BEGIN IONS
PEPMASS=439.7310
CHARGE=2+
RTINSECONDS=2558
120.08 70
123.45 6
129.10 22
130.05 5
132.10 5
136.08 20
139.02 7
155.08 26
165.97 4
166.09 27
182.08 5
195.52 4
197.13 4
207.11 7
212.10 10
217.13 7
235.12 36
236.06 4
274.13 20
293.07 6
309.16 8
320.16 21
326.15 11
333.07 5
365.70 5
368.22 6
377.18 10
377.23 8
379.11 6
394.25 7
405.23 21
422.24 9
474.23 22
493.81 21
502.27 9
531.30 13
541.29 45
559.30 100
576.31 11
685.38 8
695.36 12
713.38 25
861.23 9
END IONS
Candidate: HPGLPGPGF
Chance of being right: 99%
Modified residues: none | Matched intensity: 72% | Bonds covered: 5 of 8 | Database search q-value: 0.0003
Ion assignments:
120.08	imm. F
155.08	PG internal
166.09	y1
212.10	GPG internal
235.12	b2
274.13	b3-18
309.16	PGPG internal
320.16	y3
377.18	y4
377.23	a4
405.23	b4
422.24	PGLPG internal
474.23	y5
502.27	b5
531.30	a6
541.29	b6-18
559.30	b6
685.38	a8
695.36	b8-18
713.38	b8

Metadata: The sample was prepared from Homo sapiens. The sample: strain: C1R.B*35:01; material: B-lymphoblastoid cells; genotype: transfected with HLA-B*35:01; treatment: uninfected; extract: HLA class I peptides immunopurified with W6/32 antibody; fraction: pool 8. No protease step here; the peptides were measured undigested. The measurements were made on Q Exactive.